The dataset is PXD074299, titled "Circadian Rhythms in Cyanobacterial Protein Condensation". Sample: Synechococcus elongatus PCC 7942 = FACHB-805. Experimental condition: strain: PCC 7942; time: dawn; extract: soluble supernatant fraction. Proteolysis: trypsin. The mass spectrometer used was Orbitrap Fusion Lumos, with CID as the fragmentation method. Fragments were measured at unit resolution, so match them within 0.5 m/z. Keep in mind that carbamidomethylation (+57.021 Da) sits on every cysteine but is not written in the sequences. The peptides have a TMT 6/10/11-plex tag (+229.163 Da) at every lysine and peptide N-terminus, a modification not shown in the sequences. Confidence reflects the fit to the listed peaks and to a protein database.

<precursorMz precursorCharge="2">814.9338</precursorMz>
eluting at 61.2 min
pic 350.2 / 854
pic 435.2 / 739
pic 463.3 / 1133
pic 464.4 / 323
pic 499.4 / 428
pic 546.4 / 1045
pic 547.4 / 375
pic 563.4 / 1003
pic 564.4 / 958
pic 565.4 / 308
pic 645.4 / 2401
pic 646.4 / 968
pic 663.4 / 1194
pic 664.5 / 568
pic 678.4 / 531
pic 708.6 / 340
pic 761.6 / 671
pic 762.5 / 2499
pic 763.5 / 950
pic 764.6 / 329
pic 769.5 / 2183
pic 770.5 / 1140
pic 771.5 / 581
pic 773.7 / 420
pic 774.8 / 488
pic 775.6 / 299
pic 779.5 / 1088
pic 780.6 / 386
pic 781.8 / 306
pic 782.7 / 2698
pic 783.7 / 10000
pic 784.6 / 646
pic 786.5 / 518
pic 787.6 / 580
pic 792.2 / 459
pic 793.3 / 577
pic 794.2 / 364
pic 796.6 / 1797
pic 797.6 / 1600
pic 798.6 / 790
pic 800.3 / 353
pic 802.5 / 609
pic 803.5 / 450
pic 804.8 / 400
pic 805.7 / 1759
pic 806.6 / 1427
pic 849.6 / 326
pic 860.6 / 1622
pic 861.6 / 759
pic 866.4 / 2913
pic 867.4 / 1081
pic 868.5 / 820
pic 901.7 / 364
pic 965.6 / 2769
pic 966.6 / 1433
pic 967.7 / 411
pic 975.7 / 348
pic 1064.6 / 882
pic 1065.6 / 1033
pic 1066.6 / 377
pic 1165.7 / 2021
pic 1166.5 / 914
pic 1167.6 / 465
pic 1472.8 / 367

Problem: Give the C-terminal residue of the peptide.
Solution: R = arginine.

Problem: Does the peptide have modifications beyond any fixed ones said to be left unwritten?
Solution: No modification to report.

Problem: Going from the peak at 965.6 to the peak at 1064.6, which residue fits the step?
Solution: The gap equals 99.0 and corresponds to valine (V), which has a residue mass of 99.1.

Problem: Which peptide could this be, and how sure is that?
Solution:
- HSAEDVPVNIYR (very strong)

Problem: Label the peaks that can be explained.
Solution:
- y6, 761.6
- b5, 769.5
- b5 iso1, 770.5
- y7, 860.6
- y7 iso1, 861.6
- b7, 965.6
- b7 iso1, 966.6
- y8, 975.7
- b8, 1064.6

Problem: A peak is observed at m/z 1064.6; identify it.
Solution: For m/z 1064.6, the assignment is b8: the first 8 residues (HSAEDVPV), charge 1+.

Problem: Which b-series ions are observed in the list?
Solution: b5, b7 and b8.

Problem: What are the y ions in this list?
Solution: y6, y7 and y8.